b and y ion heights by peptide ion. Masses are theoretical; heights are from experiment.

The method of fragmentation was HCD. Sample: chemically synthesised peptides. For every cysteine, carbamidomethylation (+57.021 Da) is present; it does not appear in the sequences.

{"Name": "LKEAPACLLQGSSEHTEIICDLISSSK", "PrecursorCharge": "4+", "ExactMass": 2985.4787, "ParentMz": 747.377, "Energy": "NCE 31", "mz": [147.113, 234.145, 242.186, 305.682, 321.177, 371.229, 385.697, 408.209, 442.239, 455.221, 498.781, 511.763, 521.293, 562.810, 591.321, 610.356, 634.377, 742.874, 749.404, 751.880, 770.387, 811.404, 849.081, 859.917, 860.433, 883.471, 903.433, 909.435, 918.454, 926.449, 931.944, 982.991, 995.973, 1022.519, 1039.533, 1052.515, 1109.057, 1135.603, 1177.062, 1264.645, 1365.693, 1502.752], "height": [81, 110, 104, 21, 178, 79, 350, 558, 263, 99, 132, 51, 255, 78, 29, 166, 192, 77, 233, 145, 567, 23, 69, 59, 49, 784, 115, 463, 42, 189, 999, 205, 394, 229, 62, 295, 78, 98, 48, 96, 119, 55], "assignment": ["y1", "y2", "b2", "b6^2", "y3", "b3", "b7^2", "y4", "b8^2", "y8^2", "b9^2", "y9^2", "y5", "b10^2", "b11^2", "b6", "y6", "b14^2", "y7", "y13^2", "b7", "b15^2", "y23^3", "y15^2", "b23^3", "b8", "y16^2", "y8", "b25^3", "b17^2", "y17^2", "b18^2", "y18^2", "y9", "b19^2", "y19^2", "y20^2", "y10", "b21^2", "y11", "y12", "y13"]}

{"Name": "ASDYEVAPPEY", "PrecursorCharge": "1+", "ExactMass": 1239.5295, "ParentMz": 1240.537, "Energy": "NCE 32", "mz": [159.076, 182.081, 274.103, 311.124, 408.177, 437.167, 505.229, 566.209, 576.266, 665.278, 736.315, 833.368], "height": [2, 5, 18, 9, 189, 13, 999, 35, 33, 23, 11, 3], "assignment": ["b2", "y1", "b3", "y2", "y3", "b4", "y4", "b5", "y5", "b6", "b7", "b8"]}

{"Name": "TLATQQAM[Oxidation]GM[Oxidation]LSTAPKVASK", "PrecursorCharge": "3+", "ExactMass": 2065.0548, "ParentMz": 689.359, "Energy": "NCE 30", "mz": [147.113, 215.139, 234.145, 286.176, 305.182, 315.203, 350.721, 387.224, 401.245, 404.250, 444.761, 501.303, 515.282, 532.345, 574.821, 603.332, 629.398, 643.341, 676.849, 700.435, 712.368, 714.378, 776.397, 801.483, 831.913, 840.426, 888.515, 890.950, 926.469, 960.482, 1001.599, 1065.470, 1148.634, 1205.656, 1352.691, 1423.728], "height": [67, 999, 107, 306, 198, 52, 34, 115, 10, 115, 98, 67, 39, 24, 19, 126, 484, 35, 140, 134, 366, 25, 284, 205, 180, 142, 280, 276, 469, 15, 138, 24, 15, 72, 36, 29], "assignment": ["y1", "b2", "y2", "b3", "y3", "y6^2", "y7^2", "b4", "y8^2", "y4", "y9^2", "y10^2", "b5", "y5", "y11^2", "y12^2", "y6", "b6", "y13^2", "y7", "y14^2", "b7", "y15^2", "y8", "b16^2", "y16^2", "y9", "y17^2", "y18^2", "b19^2", "y10", "b10", "y11", "y12", "y13", "y14"]}

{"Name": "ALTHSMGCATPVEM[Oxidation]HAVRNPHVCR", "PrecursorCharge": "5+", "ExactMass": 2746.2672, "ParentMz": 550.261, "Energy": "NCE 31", "mz": [175.119, 185.128, 334.668, 429.683, 434.218, 469.741, 507.910, 510.267, 519.275, 540.933, 554.793, 571.277, 573.284, 606.967, 623.323, 641.308, 668.330, 678.308, 696.840, 698.329, 726.340, 761.362, 782.373, 810.896, 858.360, 859.422, 929.397], "height": [88, 63, 29, 35, 26, 31, 48, 37, 69, 122, 122, 43, 999, 95, 164, 56, 61, 45, 105, 179, 84, 246, 44, 82, 86, 148, 55], "assignment": ["y1", "b2", "y5^2", "b8^2", "y3", "y7^2", "y12^3", "b5", "y8^2", "y13^3", "y9^2", "y4", "y14^3", "y15^3", "y10^2", "b6", "y5", "b13^2", "y11^2", "b7", "b20^3", "y12^2", "y6", "y13^2", "b8", "y14^2", "b9"]}

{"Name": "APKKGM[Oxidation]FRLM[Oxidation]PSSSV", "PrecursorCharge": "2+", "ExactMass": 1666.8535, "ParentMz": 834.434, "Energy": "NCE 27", "mz": [169.097, 297.192, 425.287, 476.235, 482.309, 596.820, 623.271, 686.342, 688.862, 732.379, 750.389, 775.895, 776.412, 798.915, 932.513, 1045.598, 1186.559, 1192.633, 1243.581, 1371.676, 1499.771], "height": [297, 424, 360, 692, 105, 136, 91, 263, 205, 350, 999, 271, 294, 739, 91, 103, 92, 391, 749, 303, 111], "assignment": ["b2", "b3", "b4", "y5", "b5", "b10^2", "y6", "y12^2", "b12^2", "b13^2", "y13^2", "b14^2", "b7", "y14^2", "b8", "b9", "y10", "b10", "y11", "y12", "y13"]}

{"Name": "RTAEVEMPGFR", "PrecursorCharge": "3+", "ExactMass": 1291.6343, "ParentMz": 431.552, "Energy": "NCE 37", "mz": [165.100, 175.119, 238.634, 258.156, 322.187, 329.193, 379.209, 458.236, 476.262, 557.304, 607.302, 686.347, 736.345, 817.387], "height": [12, 460, 178, 26, 56, 87, 296, 717, 999, 289, 136, 645, 55, 13], "assignment": ["b3^2", "y1", "y4^2", "b2", "y2", "b3", "y3", "b4", "y4", "b5", "y5", "b6", "y6", "b7"]}

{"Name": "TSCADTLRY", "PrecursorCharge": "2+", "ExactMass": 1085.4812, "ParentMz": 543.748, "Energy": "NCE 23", "mz": [182.081, 189.087, 338.182, 349.118, 420.155, 449.708, 451.266, 453.211, 493.224, 535.182, 552.314, 636.229, 667.341, 738.378, 749.313, 898.409, 905.415, 985.441], "height": [54, 348, 94, 91, 80, 999, 81, 206, 228, 35, 158, 19, 428, 580, 16, 708, 47, 74], "assignment": ["y1", "b2", "y2", "b3", "b4", "y7^2", "y3", "b8^2", "y8^2", "b5", "y4", "b6", "y5", "y6", "b7", "y7", "b8", "y8"]}

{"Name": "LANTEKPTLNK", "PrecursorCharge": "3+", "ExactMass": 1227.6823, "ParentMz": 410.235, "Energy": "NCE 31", "mz": [147.113, 185.128, 261.156, 286.674, 299.171, 350.721, 374.240, 428.232, 465.766, 475.287, 522.788, 558.306, 572.340, 700.435, 829.478, 855.457, 930.525], "height": [313, 375, 343, 100, 27, 51, 96, 27, 285, 89, 597, 937, 999, 255, 192, 37, 133], "assignment": ["y1", "b2", "y2", "y5^2", "b3", "y6^2", "y3", "b8^2", "y8^2", "y4", "y9^2", "y10^2", "y5", "y6", "y7", "b8", "y8"]}

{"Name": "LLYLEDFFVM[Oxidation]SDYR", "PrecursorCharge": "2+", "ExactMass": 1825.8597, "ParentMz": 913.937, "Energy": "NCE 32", "mz": [175.119, 227.175, 338.182, 390.239, 687.277, 786.345, 933.413, 1080.482, 1195.509, 1324.551, 1437.635], "height": [272, 999, 759, 258, 222, 263, 235, 205, 329, 661, 263], "assignment": ["y1", "b2", "y2", "b3", "y5", "y6", "y7", "y8", "y9", "y10", "y11"]}

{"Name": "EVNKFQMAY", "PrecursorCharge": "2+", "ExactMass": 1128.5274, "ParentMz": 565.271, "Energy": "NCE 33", "mz": [182.081, 229.118, 253.118, 343.161, 373.695, 384.159, 439.215, 471.256, 512.217, 618.325, 659.286, 746.383, 787.381, 877.424, 901.424, 948.461, 1000.492], "height": [999, 87, 396, 30, 26, 44, 10, 41, 14, 83, 10, 202, 34, 71, 90, 27, 5], "assignment": ["y1", "b2", "y2", "b3", "b6^2", "y3", "b7^2", "b4", "y4", "b5", "y5", "b6", "y6", "b7", "y7", "b8", "y8"]}

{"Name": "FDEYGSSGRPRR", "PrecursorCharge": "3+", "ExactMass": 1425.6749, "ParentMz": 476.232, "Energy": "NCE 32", "mz": [175.119, 214.640, 263.103, 321.201, 364.717, 392.145, 408.233, 436.744, 518.276, 582.797, 640.311], "height": [508, 9, 453, 19, 27, 100, 69, 542, 673, 915, 999], "assignment": ["y1", "y3^2", "b2", "y5^2", "y6^2", "b3", "y7^2", "y8^2", "y9^2", "y10^2", "y11^2"]}

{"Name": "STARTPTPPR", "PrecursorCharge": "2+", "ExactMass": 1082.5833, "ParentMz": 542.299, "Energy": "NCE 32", "mz": [175.119, 189.087, 272.172, 369.224, 416.225, 448.259, 517.273, 567.325, 668.373, 715.373, 909.479], "height": [608, 266, 119, 426, 292, 107, 184, 999, 559, 994, 163], "assignment": ["y1", "b2", "y2", "y3", "b4", "y8^2", "b5", "y5", "y6", "b7", "b9"]}

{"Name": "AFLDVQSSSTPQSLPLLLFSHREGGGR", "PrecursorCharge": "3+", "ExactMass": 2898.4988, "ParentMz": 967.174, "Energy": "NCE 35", "mz": [175.119, 219.113, 332.197, 346.183, 428.213, 447.224, 475.226, 501.747, 546.292, 558.289, 614.831, 674.351, 719.899, 776.441, 819.957, 855.418, 883.987, 932.513, 983.037, 1026.553, 1070.069, 1113.585, 1115.570, 1177.614, 1227.148, 1228.655, 1284.662, 1438.791], "height": [173, 999, 187, 212, 23, 575, 120, 85, 153, 61, 32, 36, 315, 83, 121, 57, 49, 751, 121, 250, 323, 553, 78, 337, 109, 137, 134, 72], "assignment": ["y1", "b2", "b3", "y4", "y8^2", "b4", "y5", "y9^2", "b5", "y10^2", "y11^2", "b6", "y13^2", "y14^2", "y15^2", "y8", "y16^2", "y17^2", "y18^2", "y19^2", "y20^2", "y21^2", "y10", "y22^2", "y23^2", "y11", "y24^2", "y13"]}

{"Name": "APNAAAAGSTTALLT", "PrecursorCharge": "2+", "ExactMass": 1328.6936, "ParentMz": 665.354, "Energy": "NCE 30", "mz": [120.066, 169.097, 233.150, 283.140, 354.177, 425.214, 496.251, 567.289, 624.310, 711.342, 812.390, 913.437, 984.474, 1097.559], "height": [310, 108, 999, 296, 435, 530, 550, 345, 136, 168, 137, 234, 983, 577], "assignment": ["y1", "b2", "y2", "b3", "b4", "b5", "b6", "b7", "b8", "b9", "b10", "b11", "b12", "b13"]}